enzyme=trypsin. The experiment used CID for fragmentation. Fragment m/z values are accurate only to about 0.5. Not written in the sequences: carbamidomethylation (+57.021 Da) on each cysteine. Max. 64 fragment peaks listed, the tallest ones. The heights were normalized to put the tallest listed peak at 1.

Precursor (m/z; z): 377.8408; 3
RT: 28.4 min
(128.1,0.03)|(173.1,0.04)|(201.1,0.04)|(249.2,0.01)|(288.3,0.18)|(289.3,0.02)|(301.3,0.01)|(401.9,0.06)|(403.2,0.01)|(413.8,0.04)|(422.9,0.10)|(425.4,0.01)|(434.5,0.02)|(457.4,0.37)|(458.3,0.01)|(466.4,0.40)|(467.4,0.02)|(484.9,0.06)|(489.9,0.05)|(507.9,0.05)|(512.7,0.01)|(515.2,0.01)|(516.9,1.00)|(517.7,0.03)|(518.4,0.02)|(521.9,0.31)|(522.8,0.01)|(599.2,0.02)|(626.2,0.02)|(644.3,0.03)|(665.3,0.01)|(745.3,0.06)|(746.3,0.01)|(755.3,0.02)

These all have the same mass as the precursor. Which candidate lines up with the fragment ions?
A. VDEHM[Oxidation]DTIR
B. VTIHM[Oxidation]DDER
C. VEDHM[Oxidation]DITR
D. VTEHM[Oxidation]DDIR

VTEHM[Oxidation]DDIR, choice D.

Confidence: secure
Labelled peaks: [(516.9, "y_8^2+"), (466.4, "y_7^2+"), (457.4, "y_7-18^2+"), (288.3, "y_2"), (422.9, "b_7^2+"), (401.9, "y_6^2+"), (507.9, "y_8-18^2+"), (201.1, "b_2"), (413.8, "b_7-18^2+"), (173.1, "a_2"), (518.4, "y_4"), (665.3, "y_5")]